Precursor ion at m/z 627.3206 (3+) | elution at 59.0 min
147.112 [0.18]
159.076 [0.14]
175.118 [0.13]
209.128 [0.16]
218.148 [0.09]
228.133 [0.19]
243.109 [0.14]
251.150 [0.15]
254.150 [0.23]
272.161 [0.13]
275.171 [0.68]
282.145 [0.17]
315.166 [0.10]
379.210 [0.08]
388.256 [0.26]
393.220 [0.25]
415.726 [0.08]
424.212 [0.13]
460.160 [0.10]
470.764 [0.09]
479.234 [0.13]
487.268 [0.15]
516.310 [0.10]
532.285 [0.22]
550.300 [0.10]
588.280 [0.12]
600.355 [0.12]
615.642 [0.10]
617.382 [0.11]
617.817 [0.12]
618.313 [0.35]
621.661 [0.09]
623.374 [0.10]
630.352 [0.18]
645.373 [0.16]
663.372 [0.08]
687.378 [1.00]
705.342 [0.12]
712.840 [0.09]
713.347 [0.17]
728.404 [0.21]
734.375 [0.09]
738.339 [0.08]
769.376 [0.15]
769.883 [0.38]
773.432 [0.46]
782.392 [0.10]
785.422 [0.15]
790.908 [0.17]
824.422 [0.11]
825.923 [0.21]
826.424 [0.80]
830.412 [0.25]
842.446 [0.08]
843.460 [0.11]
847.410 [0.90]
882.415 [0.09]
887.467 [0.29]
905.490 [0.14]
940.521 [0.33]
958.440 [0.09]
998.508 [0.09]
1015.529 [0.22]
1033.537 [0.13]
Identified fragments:
mz,ion
687.378,y7
847.410,y8
275.171,y3
773.432,b6-H2O
887.467,b8-H2O
388.256,y4
532.285,b4-H2O
1015.529,b9-H2O
147.112,y1
630.352,y6
790.908,y15^2
282.145,b2-H2O
645.373,b5-H2O
251.150,internal-LH
159.076,a1
905.490,b8
243.109,internal-NQ
424.212,y8^2
1033.537,b9
272.161,a2
588.280,b10-H2O^2
516.310,y5
782.392,y15-NH3^2
550.300,b4
460.160,internal-QC[Carbamidomethyl]GN
958.440,y9-NH3
218.148,y2
663.372,b5
379.210,internal-HIQ
738.339,b13-NH3^2
415.726,b7-H2O^2
ID: E[Carbamidomethyl]ILHIQGGQC[Carbamidomethyl]GNQIGAK 45% or [Carbamidomethyl]-EILHIQGGQC[Carbamidomethyl]GNQIGAK 10% or EILH[Carbamidomethyl]IQGGQC[Carbamidomethyl]GNQIGAK 10%
The doubt is over which residue is modified.

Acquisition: Sample from Arabidopsis thaliana. enzyme=trypsin.